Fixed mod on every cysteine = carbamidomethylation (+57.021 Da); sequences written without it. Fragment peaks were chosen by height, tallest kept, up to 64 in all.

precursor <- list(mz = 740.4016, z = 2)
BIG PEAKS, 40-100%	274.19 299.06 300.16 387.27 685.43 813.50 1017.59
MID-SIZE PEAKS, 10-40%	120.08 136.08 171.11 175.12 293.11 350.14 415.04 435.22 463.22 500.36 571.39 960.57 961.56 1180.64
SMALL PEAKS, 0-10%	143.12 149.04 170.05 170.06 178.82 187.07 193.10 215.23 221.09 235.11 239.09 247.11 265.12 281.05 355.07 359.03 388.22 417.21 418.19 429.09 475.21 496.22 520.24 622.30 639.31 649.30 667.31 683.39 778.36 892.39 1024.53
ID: GEYK(ac)FQNALLVR (likely, 80%); (ac)-GEYKFQNALLVR (long shot, 15%)
Species: Homo sapiens
Precursor neutral mass: 1478.789 Da
Peak annotations for the first candidate:
175.12	y1
274.19	y2
387.27	y3
500.36	y4
571.39	y5
685.43	y6
813.50	y7
960.57	y8
187.07	b2
350.14	b3
520.24	b4
667.31	b5
649.30	b5-H2O
892.39	b7-NH3
639.31	a5
265.12	int. EY-CO
293.11	int. EY
463.22	int. EYK(ac)
120.08	Imm-F
136.08	Imm-Y
143.12	Imm-K(ac)

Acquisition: Source organism: Homo sapiens. Precursors were fragmented using HCD.